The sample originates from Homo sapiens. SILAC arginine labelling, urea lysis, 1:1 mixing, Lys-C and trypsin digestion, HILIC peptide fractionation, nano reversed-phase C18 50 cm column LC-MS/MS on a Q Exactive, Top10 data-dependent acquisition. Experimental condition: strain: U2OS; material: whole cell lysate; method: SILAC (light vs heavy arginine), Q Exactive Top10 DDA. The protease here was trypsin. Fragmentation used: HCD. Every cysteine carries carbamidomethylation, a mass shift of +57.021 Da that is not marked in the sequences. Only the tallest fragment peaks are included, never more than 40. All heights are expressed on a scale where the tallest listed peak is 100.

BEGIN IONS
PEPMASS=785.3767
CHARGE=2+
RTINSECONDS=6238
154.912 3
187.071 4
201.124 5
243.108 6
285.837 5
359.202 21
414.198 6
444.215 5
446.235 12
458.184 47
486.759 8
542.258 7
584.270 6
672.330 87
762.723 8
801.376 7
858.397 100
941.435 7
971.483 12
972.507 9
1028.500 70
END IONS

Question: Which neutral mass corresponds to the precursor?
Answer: Using (m/z − 1.00728) × 2, the mass is 1568.739 Da.

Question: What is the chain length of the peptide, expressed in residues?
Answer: 15 amino acid residues.

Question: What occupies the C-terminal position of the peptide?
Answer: It is arginine (R).

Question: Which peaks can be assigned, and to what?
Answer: 359.202 [y3 +PSR]; 446.235 [y4 +S]; 672.330 [y6 +PQ(deam)]; 801.376 [y7 +E]; 858.397 [y8 +G]; 971.483 [y9 +I]; 1028.500 [y10 +G]; 187.071 [b2 +AD]; 414.198 [b4 +LN]; 542.258 [b5 +Q]; 243.108 [NQ internal]

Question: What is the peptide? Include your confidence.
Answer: ADLNQGIGEPQ(deam)SPSR
Conf.: 99%

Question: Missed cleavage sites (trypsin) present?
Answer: None present.

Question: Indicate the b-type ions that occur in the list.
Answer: b2, b4 and b5.